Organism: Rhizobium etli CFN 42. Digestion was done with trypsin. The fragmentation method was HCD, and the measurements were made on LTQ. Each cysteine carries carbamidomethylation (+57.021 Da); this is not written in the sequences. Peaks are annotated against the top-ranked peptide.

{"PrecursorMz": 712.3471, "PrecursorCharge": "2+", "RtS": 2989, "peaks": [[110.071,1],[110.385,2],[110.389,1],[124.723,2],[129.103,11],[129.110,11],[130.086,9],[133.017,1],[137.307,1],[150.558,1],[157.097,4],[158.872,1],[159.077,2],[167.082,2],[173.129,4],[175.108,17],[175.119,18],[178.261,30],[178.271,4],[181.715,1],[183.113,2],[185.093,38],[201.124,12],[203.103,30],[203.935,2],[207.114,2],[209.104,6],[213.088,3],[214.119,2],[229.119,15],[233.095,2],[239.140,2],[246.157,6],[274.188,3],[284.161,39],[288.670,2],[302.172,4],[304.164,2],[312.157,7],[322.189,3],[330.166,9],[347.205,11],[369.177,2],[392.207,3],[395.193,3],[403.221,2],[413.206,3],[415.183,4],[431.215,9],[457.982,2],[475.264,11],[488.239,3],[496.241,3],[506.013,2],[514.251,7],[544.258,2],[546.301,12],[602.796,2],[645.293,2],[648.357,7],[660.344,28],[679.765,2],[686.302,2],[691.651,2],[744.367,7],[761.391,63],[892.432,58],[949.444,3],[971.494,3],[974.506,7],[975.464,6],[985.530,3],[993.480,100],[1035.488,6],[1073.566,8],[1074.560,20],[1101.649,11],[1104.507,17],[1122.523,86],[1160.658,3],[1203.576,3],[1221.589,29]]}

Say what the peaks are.
y1 175.119 | y2 246.157 | y3 347.205 | y4 475.264 | y5 546.301 | y6 660.344 | y7 761.391 | y8 892.432 | y9 993.480 | y10 1122.523 | y11 1221.589 | b2 203.103 | b3 302.172 | b4 431.215 | y7-NH3 744.367 | y9-H2O 975.464 | y9-H2O²⁺ 488.239 | y10-H2O 1104.507 | y11-H2O 1203.576 | b2-H2O 185.093 | b3-H2O 284.161 | b4-H2O 413.206 | b5-H2O 514.251 | b6-H2O 645.293 | a2 175.108 | a4 403.221 | internal TV-CO 173.129 | internal TV-H2O 183.113 | internal TV 201.124 | internal VE 229.119 | internal TM 233.095 | internal TVE-H2O 312.157 | internal TVE 330.166

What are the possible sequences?
  TTVETMTNAQTAR - confident, 99%

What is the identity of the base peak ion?
m/z 993.480: y9, the last 9 residues (TMTNAQTAR), charge 1+.

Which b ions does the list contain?
b2, b3 and b4.